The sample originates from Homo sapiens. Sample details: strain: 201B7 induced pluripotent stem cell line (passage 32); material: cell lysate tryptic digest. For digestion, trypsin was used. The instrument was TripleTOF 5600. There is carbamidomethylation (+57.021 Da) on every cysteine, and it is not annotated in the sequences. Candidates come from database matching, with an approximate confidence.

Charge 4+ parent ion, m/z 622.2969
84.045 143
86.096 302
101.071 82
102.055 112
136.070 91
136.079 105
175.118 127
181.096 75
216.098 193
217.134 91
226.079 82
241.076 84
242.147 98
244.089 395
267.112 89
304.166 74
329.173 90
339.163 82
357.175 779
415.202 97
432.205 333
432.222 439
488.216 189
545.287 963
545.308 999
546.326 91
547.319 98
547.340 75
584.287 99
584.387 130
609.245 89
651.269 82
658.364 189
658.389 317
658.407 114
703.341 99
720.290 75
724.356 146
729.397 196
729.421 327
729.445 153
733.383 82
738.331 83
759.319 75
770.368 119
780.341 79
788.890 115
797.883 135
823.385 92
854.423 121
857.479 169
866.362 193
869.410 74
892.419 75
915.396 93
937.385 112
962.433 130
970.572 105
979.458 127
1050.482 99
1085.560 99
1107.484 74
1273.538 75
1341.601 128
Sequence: NELMYQLEQDHDLQAILQER (99%)
Elemental formula: C106H168N30O37S
Monoisotopic mass: 2485.1907 Da
Precursor mass error: -13.0 ppm
Share of listed intensity explained: 54%
Bond coverage: 15 of 19
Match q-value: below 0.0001
Protein match: ATP-dependent RNA helicase A (DHX9, Q08211)
Position in protein: 366-385
Organism: Homo sapiens
Residues whose order the peaks leave open: N1-E2, Q9-D12
Peak labels: 84.045 (immonium E-H2O); 86.096 (immonium L/I); 101.071 (immonium Q); 102.055 (immonium E); 175.118 (y(1)); 216.098 (a(2)); 226.079 (b(2)-H2O); 242.147 (internal QL); 244.089 (b(2)); 304.166 (y(2)); 339.163 (b(3)-H2O); 357.175 (b(3)); 432.222 (y(3)); 488.216 (b(4)); 545.308 (y(4)); 651.269 (b(5)); 658.389 (y(5)); 724.356 (y(12)-H2O²⁺); 729.421 (y(6)); 733.383 (y(12)²⁺); 788.890 (y(13)-H2O²⁺); 797.883 (y(13)²⁺); 854.423 (y(14)²⁺); 857.479 (y(7)); 892.419 (b(7)); 962.433 (b(16)-H2O²⁺); 970.572 (y(8))